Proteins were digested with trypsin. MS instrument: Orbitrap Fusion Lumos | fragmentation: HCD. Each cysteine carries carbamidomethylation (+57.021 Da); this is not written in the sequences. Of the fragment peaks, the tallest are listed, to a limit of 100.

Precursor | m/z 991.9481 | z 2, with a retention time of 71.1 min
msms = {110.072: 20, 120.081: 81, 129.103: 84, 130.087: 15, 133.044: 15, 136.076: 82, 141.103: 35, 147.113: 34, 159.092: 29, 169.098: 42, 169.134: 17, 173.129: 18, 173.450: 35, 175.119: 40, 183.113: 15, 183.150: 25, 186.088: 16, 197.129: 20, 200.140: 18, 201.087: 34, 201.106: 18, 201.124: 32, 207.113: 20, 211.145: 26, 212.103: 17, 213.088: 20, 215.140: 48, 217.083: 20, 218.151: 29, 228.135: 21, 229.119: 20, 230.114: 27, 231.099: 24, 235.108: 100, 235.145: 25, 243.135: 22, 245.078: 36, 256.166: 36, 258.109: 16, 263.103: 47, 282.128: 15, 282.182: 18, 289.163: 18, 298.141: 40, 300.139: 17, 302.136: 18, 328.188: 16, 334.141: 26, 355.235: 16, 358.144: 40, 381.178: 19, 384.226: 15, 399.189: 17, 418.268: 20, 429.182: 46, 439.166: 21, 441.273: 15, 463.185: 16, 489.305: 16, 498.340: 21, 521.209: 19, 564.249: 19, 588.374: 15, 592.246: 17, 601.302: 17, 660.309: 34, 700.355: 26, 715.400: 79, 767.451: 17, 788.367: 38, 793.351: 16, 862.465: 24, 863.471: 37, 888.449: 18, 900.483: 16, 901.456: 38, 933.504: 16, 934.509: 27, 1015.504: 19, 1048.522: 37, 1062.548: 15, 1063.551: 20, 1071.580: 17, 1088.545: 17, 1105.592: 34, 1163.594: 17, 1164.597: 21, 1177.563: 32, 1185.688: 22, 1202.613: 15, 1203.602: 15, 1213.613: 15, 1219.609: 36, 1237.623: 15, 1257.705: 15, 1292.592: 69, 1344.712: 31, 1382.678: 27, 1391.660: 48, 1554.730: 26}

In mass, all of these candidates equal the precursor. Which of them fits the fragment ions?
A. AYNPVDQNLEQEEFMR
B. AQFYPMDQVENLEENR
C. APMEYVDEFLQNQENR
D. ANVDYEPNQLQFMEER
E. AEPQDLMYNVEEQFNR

Which one? C, APMEYVDEFLQNQENR.

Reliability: 99%
Peaks accounted for: 136.076 is immonium Y, 120.081 is immonium F, 1292.592 is y10+, 1391.660 is y11+, 429.182 is b4+, 169.098 is b2+, 358.144 is int(PME), 175.119 is y1+, 901.456 is y7+, 788.367 is y6+, 1048.522 is y8+, 141.103 is a2+, 660.309 is y5+, 1177.563 is y9+, 1554.730 is y12+, 521.209 is int(PMEY), 564.249 is a5+, 289.163 is y2+, 592.246 is b5+, 300.139 is b3+, 282.128 is b3-H2O+